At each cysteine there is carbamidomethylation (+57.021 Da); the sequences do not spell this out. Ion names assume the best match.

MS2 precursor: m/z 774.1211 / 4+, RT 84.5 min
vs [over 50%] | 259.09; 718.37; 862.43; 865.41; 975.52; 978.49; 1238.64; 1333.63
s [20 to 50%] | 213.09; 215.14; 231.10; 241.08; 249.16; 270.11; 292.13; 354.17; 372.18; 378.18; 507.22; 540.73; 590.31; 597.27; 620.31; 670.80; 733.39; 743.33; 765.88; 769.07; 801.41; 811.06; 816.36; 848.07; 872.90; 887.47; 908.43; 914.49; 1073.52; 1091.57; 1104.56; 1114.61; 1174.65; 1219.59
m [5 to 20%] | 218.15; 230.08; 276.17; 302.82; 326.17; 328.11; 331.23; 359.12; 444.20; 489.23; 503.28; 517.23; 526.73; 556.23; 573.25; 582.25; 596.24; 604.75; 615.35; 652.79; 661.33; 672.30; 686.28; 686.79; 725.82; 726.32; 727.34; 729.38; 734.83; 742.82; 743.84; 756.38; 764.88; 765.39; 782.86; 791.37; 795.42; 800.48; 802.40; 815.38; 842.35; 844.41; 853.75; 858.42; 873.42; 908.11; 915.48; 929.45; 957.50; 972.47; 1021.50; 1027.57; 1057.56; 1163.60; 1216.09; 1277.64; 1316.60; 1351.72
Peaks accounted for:
- y(2)+ +AK, 218.15
- y(3)+ +L, 331.23
- y(5)+ +GD, 503.28
- y(6)+ +S, 590.31
- y(8)+ +GA, 718.37
- y(9)+ +M(+15.99), 865.41
- y(10)+ +I, 978.49
- y(11)+ +I, 1091.57
- y(12)+ +F, 1238.64
- y(13)+ +I, 1351.72
- y(15)++ +TH, 795.42
- y(23)++, 1216.09
- y(23)+++, 811.06
- y(24)+++ +Q, 853.75
- b(2)+ +EE, 259.09
- b(3)+ +L, 372.18
- y(9)-CH4SO+, 801.41
- y(10)-CH4SO+, 914.49
- y(11)-CH4SO+, 1027.57
- y(12)-CH4SO+, 1174.65
- b(2)-H2O+, 241.08
- b(3)-H2O+, 354.17
- b(4)-H2O+, 517.23
- b(12)-NH3++, 686.79
- a(2)+, 231.10
Rank 1: EELYQGDAFHQADTHIFIIM(+15.99)GASGDLAK
How sure: very high
PTMs: oxidation on M20 | Elemental formula: C137H205N35O45S | Intensity explained: 33% | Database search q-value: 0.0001 | Protein match: Glucose-6-phosphate 1-dehydrogenase X (G6pdx, Q00612) | Location: 18-45 | Protein's organism: Mus musculus | Precursor neutral mass: 3092.455 Da | Residues the ladder does not order: G6-D13, T14-H15, G21-A22, G24-D25, A27-K28

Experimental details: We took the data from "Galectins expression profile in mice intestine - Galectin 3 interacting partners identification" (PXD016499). The sample material stems from Mus musculus. Experimental condition: strain: C57BL/6; material: jejunum enterocytes. The protease here was trypsin. Fragmentation | HCD.